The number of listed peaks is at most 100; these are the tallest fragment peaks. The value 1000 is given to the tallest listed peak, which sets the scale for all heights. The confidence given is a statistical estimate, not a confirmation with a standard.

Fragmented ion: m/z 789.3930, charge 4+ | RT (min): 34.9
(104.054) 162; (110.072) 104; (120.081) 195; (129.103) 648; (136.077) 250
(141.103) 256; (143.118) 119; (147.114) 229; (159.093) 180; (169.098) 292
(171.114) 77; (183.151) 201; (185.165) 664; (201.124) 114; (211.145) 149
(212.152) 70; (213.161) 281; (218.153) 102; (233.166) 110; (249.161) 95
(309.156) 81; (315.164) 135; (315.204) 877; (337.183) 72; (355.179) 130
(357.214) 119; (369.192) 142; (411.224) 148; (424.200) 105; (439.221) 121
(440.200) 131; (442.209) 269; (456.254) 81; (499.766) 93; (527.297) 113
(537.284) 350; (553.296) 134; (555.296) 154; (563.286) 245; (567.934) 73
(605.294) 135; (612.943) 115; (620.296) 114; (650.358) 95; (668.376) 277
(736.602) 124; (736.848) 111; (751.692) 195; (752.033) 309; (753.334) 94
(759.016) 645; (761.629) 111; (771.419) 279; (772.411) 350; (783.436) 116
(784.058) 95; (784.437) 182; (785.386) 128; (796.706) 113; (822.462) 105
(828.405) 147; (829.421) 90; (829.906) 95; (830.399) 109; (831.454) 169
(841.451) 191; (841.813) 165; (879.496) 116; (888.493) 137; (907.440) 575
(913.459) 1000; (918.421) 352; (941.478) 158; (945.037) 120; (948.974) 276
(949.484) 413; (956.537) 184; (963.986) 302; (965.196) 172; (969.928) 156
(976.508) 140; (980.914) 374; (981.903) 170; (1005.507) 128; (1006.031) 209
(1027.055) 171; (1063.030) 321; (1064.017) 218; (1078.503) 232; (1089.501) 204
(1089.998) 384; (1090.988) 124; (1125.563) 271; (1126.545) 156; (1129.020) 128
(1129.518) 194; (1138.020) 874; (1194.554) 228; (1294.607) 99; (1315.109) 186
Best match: none found

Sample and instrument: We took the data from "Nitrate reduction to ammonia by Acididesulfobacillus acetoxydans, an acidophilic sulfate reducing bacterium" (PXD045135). The material is from Acididesulfobacillus acetoxydans. Sample details: strain: DSM 29876; material: cells; medium: anoxic basal medium with glycerol and yeast extract; time: mid-exponential phase; treatment: nitrate as electron acceptor (20 mM nitrate). Cleavage enzyme: trypsin. Precursors were fragmented using HCD; instrument: Orbitrap Exploris 480.